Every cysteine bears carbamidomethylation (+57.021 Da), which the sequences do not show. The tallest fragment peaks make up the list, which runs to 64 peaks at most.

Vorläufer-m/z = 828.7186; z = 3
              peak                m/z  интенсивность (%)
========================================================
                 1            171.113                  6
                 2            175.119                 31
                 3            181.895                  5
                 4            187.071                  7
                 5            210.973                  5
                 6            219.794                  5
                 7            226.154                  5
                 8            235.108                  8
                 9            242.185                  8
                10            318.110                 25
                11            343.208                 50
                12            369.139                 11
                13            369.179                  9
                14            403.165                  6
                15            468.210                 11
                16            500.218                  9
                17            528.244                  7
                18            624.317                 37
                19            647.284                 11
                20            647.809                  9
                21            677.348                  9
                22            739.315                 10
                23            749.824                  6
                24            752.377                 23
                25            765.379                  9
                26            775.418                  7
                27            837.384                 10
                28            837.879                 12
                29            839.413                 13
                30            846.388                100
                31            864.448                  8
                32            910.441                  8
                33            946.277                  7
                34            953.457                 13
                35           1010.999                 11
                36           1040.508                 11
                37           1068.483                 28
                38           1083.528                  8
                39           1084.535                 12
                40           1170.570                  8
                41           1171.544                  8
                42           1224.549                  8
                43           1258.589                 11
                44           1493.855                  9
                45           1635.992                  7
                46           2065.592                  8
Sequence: ADMFSLKPPGTDGVDNSQSGHPAR
Chance of being right: 0.90
Modified residues: none
Formula: C104H162N32O37S
Precursor error: -6.4 ppm
Backbone bonds with an ion: 12 of 23
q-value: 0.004
Protein: Threonine--tRNA ligase, mitochondrial (Tars2, Q3UQ84)
Organism: Mus musculus
Observed mass: 2483.134 Da
Stretches of unproven order: A1-D2, F4-L6, P8-D12, G13-V14, S19-H21, P22-A23
Peak assignments: y1 175.12 | b2 187.07 | int KP 226.15 | int FS 235.11 | int LK 242.19 | b3 318.11 | y3 343.21 | int PPGTD 468.21 | y6 624.32 | b6-H2O 647.28 | y7 752.38 | y17-H2O^2 837.38 | y17-NH3^2 837.88 | y8 839.41 | y17^2 846.39 | y18^2 910.44 | y9 953.46 | y10 1068.48 | y12 1224.55

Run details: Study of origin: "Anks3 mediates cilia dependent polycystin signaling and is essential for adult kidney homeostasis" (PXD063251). Origin (species): Mus musculus. The sample: strain: Pkd1 flox/flox; Pax8rtTA; TetOCre; material: primary kidney cell culture; extract: anti-Anks3 immunoprecipitate, 75 kDa gel band. Peptides were generated by digestion with trypsin. The spectra were recorded on Q Exactive Plus.